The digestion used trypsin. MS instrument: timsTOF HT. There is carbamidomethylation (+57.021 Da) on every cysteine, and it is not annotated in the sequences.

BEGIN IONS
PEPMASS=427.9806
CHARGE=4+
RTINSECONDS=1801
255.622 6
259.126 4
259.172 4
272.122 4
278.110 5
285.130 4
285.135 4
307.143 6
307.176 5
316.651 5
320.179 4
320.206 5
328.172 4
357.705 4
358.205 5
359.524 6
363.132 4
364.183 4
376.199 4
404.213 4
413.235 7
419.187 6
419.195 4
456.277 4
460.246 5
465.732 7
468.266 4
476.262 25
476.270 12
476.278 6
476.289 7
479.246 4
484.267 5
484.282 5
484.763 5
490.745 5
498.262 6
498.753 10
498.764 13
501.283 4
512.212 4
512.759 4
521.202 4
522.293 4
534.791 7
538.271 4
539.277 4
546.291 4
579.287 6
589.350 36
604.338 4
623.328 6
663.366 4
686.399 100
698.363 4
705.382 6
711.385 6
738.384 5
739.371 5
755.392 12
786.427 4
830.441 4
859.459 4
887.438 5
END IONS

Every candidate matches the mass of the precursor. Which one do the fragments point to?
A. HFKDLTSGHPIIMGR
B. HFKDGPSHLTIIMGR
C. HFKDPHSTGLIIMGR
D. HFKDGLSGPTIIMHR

Candidate A.

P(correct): 99%
Fragment assignments: y6 at 686.399, y5 at 589.350, y4 at 476.262, y10^2 at 534.791, b3 at 413.235, b5-H2O at 623.328, b4-H2O^2 at 255.622, y9^2 at 484.267, b13^2 at 739.371, b2 at 285.135, y14^2 at 786.427